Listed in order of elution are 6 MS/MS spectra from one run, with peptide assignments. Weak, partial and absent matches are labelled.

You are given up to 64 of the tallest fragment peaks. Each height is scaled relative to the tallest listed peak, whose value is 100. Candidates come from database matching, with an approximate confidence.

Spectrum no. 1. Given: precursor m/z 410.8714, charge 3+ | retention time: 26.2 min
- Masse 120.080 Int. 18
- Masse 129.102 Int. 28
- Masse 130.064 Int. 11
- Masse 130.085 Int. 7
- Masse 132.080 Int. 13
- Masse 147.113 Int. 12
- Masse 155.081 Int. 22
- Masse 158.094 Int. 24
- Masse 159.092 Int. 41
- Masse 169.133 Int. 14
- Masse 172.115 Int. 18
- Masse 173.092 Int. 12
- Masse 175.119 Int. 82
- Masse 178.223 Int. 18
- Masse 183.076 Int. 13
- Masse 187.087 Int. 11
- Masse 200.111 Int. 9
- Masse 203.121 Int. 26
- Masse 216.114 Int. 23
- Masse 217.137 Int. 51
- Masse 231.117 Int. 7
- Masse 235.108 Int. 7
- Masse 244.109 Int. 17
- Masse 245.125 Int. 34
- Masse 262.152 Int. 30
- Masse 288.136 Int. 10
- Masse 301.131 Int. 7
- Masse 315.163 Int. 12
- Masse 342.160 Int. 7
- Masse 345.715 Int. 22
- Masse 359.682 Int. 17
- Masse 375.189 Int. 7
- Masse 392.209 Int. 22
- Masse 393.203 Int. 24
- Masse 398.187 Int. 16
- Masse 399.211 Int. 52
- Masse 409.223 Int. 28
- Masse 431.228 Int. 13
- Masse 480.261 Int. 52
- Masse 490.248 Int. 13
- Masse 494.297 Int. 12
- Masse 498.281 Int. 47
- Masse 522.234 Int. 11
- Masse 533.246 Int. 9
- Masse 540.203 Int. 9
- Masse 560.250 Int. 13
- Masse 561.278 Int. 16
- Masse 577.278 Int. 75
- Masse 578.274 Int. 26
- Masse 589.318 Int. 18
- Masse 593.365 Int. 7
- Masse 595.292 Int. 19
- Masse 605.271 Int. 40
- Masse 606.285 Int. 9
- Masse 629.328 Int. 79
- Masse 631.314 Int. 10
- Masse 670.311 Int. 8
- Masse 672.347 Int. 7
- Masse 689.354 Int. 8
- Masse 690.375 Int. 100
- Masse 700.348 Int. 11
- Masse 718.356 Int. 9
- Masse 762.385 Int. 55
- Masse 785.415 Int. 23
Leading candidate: EAGWGVMVSHR via the M+2 peak
Est. probability: 0.95
Lower-ranked matches: none
PTMs: none
Calculated mass: 1227.5819 Da
Bond coverage: 5 of 10
What each peak is: 175.119 (y1); 629.328 (y5); 480.261 (y4-H2O); 399.211 (y3); 498.281 (y4); 159.092 (Imm-W); 393.203 (y7^2+); 158.094 (y1-NH3); 785.415 (y7); 183.076 (b2-H2O); 315.163 (y5^2+); 173.092 (a2); 200.111 (y3^2+); 301.131 (internal GWG)

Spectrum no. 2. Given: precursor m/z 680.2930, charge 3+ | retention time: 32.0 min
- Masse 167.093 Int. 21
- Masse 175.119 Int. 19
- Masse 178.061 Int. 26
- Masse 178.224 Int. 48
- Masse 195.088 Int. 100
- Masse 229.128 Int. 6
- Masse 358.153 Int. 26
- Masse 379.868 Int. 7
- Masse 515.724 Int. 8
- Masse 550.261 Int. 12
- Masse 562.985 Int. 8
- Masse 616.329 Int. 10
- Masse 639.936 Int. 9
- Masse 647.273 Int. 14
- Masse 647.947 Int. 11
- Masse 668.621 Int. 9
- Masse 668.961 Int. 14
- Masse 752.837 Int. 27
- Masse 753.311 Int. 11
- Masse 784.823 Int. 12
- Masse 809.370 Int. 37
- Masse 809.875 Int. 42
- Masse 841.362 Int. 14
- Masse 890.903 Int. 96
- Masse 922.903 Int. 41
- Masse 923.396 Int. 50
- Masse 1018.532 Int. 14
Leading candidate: GHYLNVTAATM(+15.99)EDMYER with a sodium ion in place of a proton (+21.982 Da) (unlocalised)
Est. probability: 0.25
Lower-ranked matches: GHYLNVTAATMEDM(+15.99)YER with a sodium ion in place of a proton (+21.982 Da); the site is not settled [0.15]
What each peak is, assuming the first: 195.088 (b2); 890.903 (y15-CH4SO^2+); 809.875 (y14-CH4SO^2+ M+1); 922.903 (y15^2+); 809.370 (y14-CH4SO^2+); 358.153 (b3); 167.093 (a2); 175.119 (y1); 841.362 (y14^2+); 784.823 (y13^2+)

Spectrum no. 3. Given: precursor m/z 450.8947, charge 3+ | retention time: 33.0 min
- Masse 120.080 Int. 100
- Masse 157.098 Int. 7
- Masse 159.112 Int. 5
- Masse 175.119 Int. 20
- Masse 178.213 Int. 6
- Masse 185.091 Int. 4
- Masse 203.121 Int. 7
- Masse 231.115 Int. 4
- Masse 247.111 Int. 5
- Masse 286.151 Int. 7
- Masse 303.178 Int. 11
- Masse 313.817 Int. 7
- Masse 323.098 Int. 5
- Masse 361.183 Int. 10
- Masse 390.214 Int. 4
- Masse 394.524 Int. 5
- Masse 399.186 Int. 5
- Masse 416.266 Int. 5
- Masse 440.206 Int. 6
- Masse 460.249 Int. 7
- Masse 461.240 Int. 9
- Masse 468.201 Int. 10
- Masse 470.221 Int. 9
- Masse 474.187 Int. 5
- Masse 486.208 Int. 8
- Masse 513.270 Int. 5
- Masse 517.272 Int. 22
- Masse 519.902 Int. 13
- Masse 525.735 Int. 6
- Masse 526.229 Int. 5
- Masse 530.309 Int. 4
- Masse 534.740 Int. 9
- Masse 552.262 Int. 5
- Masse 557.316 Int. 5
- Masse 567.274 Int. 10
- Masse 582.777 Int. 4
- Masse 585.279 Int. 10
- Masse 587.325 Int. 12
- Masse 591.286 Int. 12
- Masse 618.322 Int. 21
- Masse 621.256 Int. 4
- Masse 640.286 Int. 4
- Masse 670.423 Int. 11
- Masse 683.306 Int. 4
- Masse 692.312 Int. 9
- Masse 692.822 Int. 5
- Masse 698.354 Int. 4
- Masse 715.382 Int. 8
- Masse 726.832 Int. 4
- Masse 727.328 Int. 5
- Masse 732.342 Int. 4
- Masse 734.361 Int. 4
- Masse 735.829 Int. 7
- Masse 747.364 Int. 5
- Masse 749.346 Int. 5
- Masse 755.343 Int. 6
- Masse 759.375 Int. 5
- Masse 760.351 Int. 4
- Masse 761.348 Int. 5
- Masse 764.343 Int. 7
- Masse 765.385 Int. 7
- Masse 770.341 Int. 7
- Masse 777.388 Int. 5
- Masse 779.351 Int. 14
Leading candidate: HGGFSVFTGVGER via the M+1 peak
Est. probability: 0.99
Lower-ranked matches: none
PTMs: none
Calculated mass: 1348.6524 Da
Bond coverage: 7 of 12
What each peak is: 120.080 (Imm-F); 517.272 (y5); 618.322 (y6); 175.119 (y1); 468.201 (b5-H2O); 361.183 (y3); 567.274 (b6-H2O); 585.279 (b6); 486.208 (b5); 286.151 (y2-H2O); 765.385 (y7); 157.098 (internal GV); 460.249 (y4); 747.364 (y7-H2O); 732.342 (b7)

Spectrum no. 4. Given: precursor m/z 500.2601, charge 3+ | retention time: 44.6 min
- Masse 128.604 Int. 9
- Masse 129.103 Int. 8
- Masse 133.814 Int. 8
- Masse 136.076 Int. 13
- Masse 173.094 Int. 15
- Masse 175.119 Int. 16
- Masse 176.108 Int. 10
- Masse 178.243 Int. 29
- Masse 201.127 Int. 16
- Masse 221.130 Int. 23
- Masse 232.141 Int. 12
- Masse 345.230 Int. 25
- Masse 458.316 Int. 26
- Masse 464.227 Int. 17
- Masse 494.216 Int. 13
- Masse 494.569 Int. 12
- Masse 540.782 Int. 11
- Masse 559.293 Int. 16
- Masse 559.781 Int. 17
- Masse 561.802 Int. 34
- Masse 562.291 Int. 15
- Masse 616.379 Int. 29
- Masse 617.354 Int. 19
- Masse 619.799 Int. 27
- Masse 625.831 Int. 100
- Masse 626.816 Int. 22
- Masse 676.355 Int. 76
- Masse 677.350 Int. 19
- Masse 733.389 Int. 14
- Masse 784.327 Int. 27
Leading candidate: FTQANAEVSALLGR with a sodium ion in place of a proton (+21.982 Da) (unlocalised)
Est. probability: 0.90
Lower-ranked matches: none
What each peak is: 625.831 (y12^2+); 676.355 (y13^2+); 561.802 (y11^2+); 616.379 (y6); 784.327 (b7); 458.316 (y4); 345.230 (y3); 221.130 (a2); 175.119 (y1); 232.141 (y2)

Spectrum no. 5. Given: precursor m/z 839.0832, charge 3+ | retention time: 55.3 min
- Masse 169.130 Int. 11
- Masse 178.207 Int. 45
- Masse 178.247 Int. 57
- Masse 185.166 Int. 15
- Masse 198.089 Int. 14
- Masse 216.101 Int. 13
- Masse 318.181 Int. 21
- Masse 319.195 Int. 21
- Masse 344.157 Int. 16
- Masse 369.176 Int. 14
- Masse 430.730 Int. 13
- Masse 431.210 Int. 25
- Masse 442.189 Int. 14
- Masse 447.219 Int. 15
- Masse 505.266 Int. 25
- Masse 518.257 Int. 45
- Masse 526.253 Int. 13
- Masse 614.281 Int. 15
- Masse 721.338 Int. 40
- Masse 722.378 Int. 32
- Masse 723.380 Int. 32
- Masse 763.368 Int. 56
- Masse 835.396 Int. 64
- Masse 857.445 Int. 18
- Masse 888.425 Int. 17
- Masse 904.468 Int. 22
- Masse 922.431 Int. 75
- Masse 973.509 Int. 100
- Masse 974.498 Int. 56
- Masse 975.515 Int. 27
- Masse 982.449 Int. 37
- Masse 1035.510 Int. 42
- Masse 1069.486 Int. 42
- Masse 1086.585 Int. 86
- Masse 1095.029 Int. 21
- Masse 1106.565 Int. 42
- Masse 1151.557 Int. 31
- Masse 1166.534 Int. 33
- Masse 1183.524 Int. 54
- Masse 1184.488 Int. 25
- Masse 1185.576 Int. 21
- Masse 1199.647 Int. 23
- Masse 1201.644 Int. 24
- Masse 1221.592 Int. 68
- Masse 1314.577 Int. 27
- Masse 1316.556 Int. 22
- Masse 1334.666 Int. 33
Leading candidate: KYEGADVPLLLMNSFNTDGETAK via the M+2 peak
Est. probability: 0.99
Lower-ranked matches: none
PTMs: none
Calculated mass: 2512.2156 Da
Bond coverage: 11 of 22
What each peak is: 973.509 (b9); 1086.585 (b10); 835.396 (y8); 763.368 (b7); 1183.524 (y11); 1069.486 (y10); 721.338 (y7); 982.449 (y9); 1314.577 (y12); 431.210 (y4-NH3); 505.266 (y5); 1199.647 (b11); 319.195 (y3); 888.425 (b16-NH3^2+)

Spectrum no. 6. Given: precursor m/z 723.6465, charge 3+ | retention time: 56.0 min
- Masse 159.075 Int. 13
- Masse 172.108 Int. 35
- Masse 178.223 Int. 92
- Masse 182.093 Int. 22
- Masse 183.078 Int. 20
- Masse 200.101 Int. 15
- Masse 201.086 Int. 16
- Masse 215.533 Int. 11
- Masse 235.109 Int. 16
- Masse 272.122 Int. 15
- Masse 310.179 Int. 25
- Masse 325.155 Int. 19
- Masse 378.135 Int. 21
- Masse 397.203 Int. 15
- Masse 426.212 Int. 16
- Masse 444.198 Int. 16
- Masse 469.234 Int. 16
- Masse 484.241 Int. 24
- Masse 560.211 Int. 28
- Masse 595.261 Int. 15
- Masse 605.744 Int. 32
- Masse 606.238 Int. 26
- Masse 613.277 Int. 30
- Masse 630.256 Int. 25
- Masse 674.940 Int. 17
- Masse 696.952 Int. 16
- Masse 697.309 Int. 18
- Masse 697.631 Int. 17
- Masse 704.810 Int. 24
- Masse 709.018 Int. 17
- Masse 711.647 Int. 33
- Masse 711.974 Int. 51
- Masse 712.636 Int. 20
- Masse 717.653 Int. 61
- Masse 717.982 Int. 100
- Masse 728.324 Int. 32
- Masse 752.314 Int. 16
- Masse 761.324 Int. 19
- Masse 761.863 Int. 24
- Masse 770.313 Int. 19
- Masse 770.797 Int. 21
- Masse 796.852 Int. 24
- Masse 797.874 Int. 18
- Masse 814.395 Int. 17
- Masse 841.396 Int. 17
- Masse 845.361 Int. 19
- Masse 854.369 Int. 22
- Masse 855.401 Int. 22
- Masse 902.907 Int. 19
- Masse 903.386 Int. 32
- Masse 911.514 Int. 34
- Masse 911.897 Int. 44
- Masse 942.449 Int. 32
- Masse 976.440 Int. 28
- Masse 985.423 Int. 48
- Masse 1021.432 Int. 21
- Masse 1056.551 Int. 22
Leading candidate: QAFDDAIAELDTLDESSYK + a calcium ion in place of two protons (+37.947 Da) (site open)
Est. probability: 0.90
Lower-ranked matches: none
What each peak is: 717.982 (p-NH3^3+); 717.653 (p-H2O^3+); 985.423 (y17^2+); 911.897 (y16^2+); 172.108 (a2); 942.449 (y8); 728.324 (y6); 613.277 (y5); 310.179 (y2); 630.256 (b6-H2O); 796.852 (y14^2+); 484.241 (y4); 182.093 (b2-H2O); 854.369 (y15^2+); 183.078 (b2-NH3); 761.324 (y13^2+); 845.361 (y15-H2O^2+); 841.396 (y7); 397.203 (y3); 200.101 (b2); 595.261 (y5-H2O)

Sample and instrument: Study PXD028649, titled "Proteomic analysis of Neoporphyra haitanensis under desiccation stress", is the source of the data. Sample species: Pyropia haitanensis. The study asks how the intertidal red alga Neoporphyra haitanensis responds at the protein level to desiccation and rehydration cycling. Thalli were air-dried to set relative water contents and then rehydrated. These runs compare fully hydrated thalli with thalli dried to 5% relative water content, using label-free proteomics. The sample: material: thalli; treatment: hydrated (control). The digestion used trypsin. Spectra were recorded on Orbitrap Fusion Lumos using HCD fragmentation.